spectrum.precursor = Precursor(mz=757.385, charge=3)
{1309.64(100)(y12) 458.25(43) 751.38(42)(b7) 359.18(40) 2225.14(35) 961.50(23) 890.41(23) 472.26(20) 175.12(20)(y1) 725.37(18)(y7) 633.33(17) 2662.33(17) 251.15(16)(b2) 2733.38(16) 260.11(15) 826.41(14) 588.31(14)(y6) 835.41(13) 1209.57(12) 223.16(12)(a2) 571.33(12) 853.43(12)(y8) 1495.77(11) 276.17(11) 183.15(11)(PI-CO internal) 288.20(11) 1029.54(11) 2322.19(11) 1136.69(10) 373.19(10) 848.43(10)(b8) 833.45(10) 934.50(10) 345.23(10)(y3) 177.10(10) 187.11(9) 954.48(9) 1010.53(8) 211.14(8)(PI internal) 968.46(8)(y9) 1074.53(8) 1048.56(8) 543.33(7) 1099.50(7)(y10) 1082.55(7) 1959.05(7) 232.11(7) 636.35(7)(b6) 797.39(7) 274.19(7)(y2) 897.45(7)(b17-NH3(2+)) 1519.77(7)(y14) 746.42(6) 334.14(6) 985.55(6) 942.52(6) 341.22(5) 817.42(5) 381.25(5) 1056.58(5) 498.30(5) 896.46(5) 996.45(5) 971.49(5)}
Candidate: HLGNTLDPIPLMDQHGADAVR
P(correct): 99%
Modified residues: none; Chemical formula: C97H156N30O31S; Backbone bonds with an ion: 13 of 20; Residues whose order the peaks leave open: H1-L2, G3-L6, P10-L11, G16-D18

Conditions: The specimen is from Streptomyces rimosus subsp. rimosus. Sample details: material: cells. Proteins were cut into peptides with trypsin. Mass spectrometer: Q Exactive HF. The software merged each recognised isotope cluster into one peak at charge 1.